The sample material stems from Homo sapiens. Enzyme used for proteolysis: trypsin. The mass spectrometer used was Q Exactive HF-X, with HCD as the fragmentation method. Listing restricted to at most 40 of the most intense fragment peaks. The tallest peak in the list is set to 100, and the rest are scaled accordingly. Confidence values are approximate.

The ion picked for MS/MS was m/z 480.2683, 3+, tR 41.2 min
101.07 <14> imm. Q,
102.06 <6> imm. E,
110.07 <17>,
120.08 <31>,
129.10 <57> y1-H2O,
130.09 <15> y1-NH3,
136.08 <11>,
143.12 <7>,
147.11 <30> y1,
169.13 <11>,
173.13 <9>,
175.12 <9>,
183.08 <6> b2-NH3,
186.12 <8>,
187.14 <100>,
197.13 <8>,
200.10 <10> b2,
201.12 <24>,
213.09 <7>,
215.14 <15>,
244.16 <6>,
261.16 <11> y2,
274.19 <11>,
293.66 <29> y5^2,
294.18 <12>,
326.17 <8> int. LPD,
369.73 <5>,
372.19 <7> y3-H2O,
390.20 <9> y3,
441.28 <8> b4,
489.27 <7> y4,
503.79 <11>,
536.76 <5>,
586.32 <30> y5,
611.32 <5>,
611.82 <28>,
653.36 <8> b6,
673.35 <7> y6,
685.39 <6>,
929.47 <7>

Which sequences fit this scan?
AQKLPDLSPVENK
Match confidence: 0.99
Other contenders: -

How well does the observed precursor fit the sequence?
+0.2 ppm, based on a calculated m/z of 480.2682.